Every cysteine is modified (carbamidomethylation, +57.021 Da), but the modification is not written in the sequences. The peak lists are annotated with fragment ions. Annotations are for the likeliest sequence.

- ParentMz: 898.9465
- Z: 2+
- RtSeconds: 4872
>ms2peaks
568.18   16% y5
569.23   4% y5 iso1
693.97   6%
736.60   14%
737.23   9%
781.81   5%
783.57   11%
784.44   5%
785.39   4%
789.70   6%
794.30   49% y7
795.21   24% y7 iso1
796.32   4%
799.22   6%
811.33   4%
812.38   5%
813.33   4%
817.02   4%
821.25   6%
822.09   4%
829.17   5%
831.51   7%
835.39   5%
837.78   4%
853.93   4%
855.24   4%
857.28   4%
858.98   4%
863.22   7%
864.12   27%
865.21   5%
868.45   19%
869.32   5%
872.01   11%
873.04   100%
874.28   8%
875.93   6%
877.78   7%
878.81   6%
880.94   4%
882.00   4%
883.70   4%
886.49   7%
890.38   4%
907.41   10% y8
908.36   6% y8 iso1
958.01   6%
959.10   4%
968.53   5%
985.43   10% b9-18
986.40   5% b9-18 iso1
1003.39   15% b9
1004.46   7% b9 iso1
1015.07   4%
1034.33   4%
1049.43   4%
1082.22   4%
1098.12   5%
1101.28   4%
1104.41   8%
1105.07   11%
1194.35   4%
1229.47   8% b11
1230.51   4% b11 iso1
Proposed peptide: LSSSWESLLPEPAHPF [90%]
Modifications: none | Calculated monoisotopic mass: 1795.8781 Da | Mass error: +0.2 ppm | Share of listed intensity explained: 27% | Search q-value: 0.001 | Stretches of unproven order: L1-L8, P10-E11, P12-F16

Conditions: Digestion protease: trypsin. Frag. method: CID. MS2 resolution: low (0.5 m/z tolerance).